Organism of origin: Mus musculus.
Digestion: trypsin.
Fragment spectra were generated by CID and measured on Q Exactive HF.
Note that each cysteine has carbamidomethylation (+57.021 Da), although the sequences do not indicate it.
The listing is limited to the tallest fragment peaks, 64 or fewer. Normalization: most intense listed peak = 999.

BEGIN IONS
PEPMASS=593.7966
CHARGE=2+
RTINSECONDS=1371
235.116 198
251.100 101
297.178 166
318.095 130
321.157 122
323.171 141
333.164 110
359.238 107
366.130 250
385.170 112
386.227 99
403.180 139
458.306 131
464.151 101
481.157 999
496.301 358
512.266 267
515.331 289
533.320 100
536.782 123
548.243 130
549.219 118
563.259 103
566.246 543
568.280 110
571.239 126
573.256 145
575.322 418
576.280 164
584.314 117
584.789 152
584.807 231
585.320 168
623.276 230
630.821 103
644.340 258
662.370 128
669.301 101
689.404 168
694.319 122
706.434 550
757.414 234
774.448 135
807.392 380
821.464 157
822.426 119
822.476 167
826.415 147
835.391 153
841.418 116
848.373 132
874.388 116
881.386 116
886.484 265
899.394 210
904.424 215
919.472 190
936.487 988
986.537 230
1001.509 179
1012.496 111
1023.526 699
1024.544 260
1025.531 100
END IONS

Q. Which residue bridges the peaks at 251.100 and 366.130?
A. gap=115.030; residue=aspartate (D); residue mass=115.027

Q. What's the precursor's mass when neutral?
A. 1185.579 Da [(m/z − 1.00728) × 2].

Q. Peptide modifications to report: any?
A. Negative.

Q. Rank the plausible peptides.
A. YSDDIPHALR
Assignment confidence: 99%

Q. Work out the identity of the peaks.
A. b2 (251.100), y5++ (297.178), int(SDD) (318.095), y3 (359.238), b3 (366.130), b4 (481.157), y4 (496.301), y9++ (512.266), precursor-H2O++ (584.789), y6-NH3 (689.404), y6 (706.434), y7 (821.464), b8-H2O (881.386), b8 (899.394), y8-NH3 (919.472), y8 (936.487), y9 (1023.526)

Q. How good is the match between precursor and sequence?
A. The m/z calculates to 593.7962, so the error is +0.7 ppm.

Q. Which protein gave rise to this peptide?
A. Eukaryotic translation initiation factor 3 subunit E (Eif3e, P60229), residues 62 to 71.

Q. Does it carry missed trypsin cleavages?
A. None present.

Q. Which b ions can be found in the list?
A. b2, b3, b4 and b8.